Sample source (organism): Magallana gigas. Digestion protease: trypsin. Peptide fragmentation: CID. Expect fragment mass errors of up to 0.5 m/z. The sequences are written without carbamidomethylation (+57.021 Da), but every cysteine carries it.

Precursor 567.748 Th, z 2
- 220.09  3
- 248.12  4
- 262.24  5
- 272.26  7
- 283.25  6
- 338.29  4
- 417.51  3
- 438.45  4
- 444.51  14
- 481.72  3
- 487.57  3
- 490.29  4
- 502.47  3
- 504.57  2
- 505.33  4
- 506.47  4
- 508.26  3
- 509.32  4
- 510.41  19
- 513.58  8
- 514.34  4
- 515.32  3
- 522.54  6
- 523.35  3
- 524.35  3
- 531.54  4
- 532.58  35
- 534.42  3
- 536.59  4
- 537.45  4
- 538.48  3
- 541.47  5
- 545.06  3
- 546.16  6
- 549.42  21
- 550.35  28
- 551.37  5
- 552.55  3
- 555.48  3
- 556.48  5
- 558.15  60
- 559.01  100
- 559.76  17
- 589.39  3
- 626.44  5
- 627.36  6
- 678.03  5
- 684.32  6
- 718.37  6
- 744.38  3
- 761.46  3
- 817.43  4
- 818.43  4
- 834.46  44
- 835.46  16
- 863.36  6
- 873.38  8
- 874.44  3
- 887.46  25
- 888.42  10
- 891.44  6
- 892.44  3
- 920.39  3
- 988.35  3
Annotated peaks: 559.01 (prec-H2O++), 887.46 (y7), 444.51 (y7++), 888.42 (y7 M+1), 873.38 (b7), 262.24 (y2), 248.12 (b2), 874.44 (b7 M+1), 744.38 (b6), 220.09 (a2), 508.26 (b4), 988.35 (b8)
Match: CSPYHVEDK, 99%
Modifications: only the fixed ones; Calculated mass: 1133.4812 Da; Bond coverage: 5 of 8; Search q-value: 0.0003